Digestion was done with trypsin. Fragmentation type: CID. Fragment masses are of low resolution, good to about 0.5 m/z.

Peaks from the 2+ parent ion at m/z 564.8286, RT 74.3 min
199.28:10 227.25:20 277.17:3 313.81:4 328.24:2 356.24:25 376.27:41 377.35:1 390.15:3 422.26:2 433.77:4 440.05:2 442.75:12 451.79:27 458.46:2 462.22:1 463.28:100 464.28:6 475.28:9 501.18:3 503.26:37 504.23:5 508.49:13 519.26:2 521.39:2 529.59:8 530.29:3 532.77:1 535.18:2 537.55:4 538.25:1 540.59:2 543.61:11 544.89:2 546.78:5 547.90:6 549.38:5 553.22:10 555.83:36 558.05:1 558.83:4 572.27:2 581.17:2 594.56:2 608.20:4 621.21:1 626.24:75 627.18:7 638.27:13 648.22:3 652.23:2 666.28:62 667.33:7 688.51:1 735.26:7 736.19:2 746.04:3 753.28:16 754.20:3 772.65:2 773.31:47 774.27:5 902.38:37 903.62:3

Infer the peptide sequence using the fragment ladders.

Precursor m/z 564.8286, charge 2+, neutral mass 1127.643 Da.

The y series goes from the C-terminus, and its starting value is water plus a proton (19.018):
y1 376.27: +357.25 = K(+229.16)
y2 463.28: +87.01 = S
y3 626.24: +162.96 = Y
y4 773.31: +147.07 = F
y5 902.38: +129.07 = E
MH+ minus the last y ion: 226.27 = a gap consistent with E + P, or L/I + L/I

b fragments, read from the N-terminus, starting with one proton (1.007):
b2 227.25: +226.24 = a gap consistent with E + P, or L/I + L/I
b3 356.24: +128.99 = E
b4 503.26: +147.02 = F
b5 666.28: +163.02 = Y
b6 753.28: +87.00 = S
Interval from the last b ion to the full peptide (MH+ less H2O): 357.36 = K(+229.16)

Putting the steps together: [gap 226.24]EFYSK(+229.16). This is not a full sequence.

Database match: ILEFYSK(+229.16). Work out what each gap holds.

226.24 = IL (calculated 226.168)
Calculated mass 1127.643 Da; observed 1127.643 Da.

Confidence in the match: very high, 99%
Assignments: {"a2": 199.28, "b2": 227.25, "b3": 356.24, "y1": 376.27, "y1+i": 377.35, "y5-H2O²⁺": 442.75, "y5²⁺": 451.79, "y2": 463.28, "y2+i": 464.28, "a4": 475.28, "b4": 503.26, "b4+i": 504.23, "y6²⁺": 508.49, "precursor-H2O²⁺": 555.83, "y3": 626.24, "y3+i": 627.18, "a5": 638.27, "b5-H2O": 648.22, "b5": 666.28, "b5+i": 667.33, "b6-H2O": 735.26, "b6-H2O+i": 736.19, "b6": 753.28, "b6+i": 754.20, "y4": 773.31, "y4+i": 774.27, "y5": 902.38}